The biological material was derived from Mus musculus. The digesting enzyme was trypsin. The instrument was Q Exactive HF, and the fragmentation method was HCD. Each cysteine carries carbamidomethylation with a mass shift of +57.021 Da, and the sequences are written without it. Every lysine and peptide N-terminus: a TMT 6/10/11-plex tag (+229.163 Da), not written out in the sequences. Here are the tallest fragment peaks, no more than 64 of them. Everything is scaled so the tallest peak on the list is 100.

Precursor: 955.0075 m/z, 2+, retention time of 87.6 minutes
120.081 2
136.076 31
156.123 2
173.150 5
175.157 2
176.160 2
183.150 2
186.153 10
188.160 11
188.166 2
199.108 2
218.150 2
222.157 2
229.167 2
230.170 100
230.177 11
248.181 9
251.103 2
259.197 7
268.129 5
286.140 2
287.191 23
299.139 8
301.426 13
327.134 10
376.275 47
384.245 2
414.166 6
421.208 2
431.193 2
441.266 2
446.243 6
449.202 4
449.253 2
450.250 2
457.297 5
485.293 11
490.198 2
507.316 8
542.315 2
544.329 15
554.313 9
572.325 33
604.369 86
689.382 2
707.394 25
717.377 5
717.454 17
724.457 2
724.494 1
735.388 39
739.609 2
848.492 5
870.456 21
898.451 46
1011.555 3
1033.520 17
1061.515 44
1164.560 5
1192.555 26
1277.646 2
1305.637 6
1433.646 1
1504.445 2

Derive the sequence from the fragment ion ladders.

The 2+ precursor ion, m/z 955.0075, has neutral mass 1908.000 Da.

The y ladder begins at 19.018 (water plus a proton) and is read from the C-terminus:
y1 376.275: +357.257 = K(+229.16)
y2 507.316: +131.041 = M
y3 604.369: +97.053 = P
y4 717.454: +113.085 = L/I
y5 848.492: +131.038 = M
y6 1011.555: +163.063 = Y
Step from the final y ion to the whole peptide (MH+): 897.45 = residues left unassigned

b-ion ladder, read starting at the N-terminus, from a single proton (1.007):
b1 287.191: +286.184 = G with the terminal +229.16
b2 384.245: +97.054 = P
b3 485.293: +101.048 = T
b4 572.325: +87.032 = S
b5 735.388: +163.063 = Y
b6 898.451: +163.063 = Y
b7 1061.515: +163.064 = Y
b8 1192.555: +131.040 = M
b9 1305.637: +113.082 = L/I
Delta mass, final b ion to full peptide (MH+ minus water): 585.36 = residues left unassigned

Answer: the peptide is GPTSYYYMLPMK, with calculated mass 1907.993 Da. These steps cannot tell L from I.

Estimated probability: 0.99
Peaks accounted for: {"136.076": "Imm-Y", "199.108": "internal PT", "230.170": "tag ion", "251.103": "internal SY", "259.197": "a1", "268.129": "internal PTS-H2O", "286.140": "internal PTS", "287.191": "b1", "299.139": "internal YY-CO", "327.134": "internal YY", "376.275": "y1", "384.245": "b2", "414.166": "internal SYY", "449.202": "internal PTSY", "457.297": "a3", "485.293": "b3", "490.198": "internal YYY", "507.316": "y2", "544.329": "a4", "554.313": "b4-H2O", "572.325": "b4", "604.369": "y3", "707.394": "a5", "717.377": "b5-H2O", "717.454": "y4", "735.388": "b5", "848.492": "y5", "870.456": "a6", "898.451": "b6", "1011.555": "y6", "1033.520": "a7", "1061.515": "b7", "1164.560": "a8", "1192.555": "b8", "1277.646": "a9", "1305.637": "b9"}